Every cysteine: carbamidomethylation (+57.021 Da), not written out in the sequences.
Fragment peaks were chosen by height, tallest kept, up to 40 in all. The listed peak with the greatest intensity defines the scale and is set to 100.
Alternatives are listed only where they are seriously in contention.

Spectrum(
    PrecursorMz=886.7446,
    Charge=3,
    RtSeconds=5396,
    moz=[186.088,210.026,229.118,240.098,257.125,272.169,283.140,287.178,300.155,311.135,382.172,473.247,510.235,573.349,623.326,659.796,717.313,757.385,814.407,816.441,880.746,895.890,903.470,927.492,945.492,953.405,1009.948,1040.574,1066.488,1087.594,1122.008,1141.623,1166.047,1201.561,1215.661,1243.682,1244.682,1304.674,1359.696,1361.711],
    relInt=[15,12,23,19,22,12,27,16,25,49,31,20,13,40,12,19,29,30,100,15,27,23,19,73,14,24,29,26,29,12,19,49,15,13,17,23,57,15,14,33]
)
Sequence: QGAAAQLLDELDDEEDEAGDERLR
Certainty: 99%
Mods: none
Formula: C107H172N32O47
Precursor error: +2.5 ppm
Share of listed intensity explained: 46%
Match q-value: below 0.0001
Protein match: HEAT repeat-containing protein (BN1205_024070, B9PGR6)
Position in protein: 681-704
Species: Toxoplasma gondii
Ion assignments: 186.088 b2+, 229.118 internal LD, 240.098 b3-NH3+, 257.125 b3+, 287.178 y4++, 311.135 b4-NH3+, 382.172 b5-NH3+, 473.247 y8++, 510.235 b6-NH3+, 573.349 y4+, 659.796 y11++, 717.313 y12++, 816.441 y7+, 880.746 p-H2O+++, 895.890 y15++, 953.405 y16++, 1009.948 y17++, 1066.488 y18++, 1122.008 y19-NH3++, 1166.047 y20++, 1201.561 y21++
Probably mixed in: DSPLGYTILGPEENIR/2 at m/z 887.46, with 757.385 y6+, 814.407 y7+, 927.492 y8+, 1040.574 y9+, 1141.623 y10+, 1361.711 y12+

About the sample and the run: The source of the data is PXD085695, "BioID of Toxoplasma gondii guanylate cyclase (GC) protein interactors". Species of origin: Toxoplasma gondii RH. The sample: strain: RH; material: tachyzoites (purified from human foreskin fibroblasts); treatment: biotin 160 µM; time: 18 h; medium: D10 medium on human foreskin fibroblasts; extract: streptavidin pull-down of biotinylated proteins, on-bead trypsin digest. Proteins were subjected to digestion with trypsin. Data were collected on Q Exactive.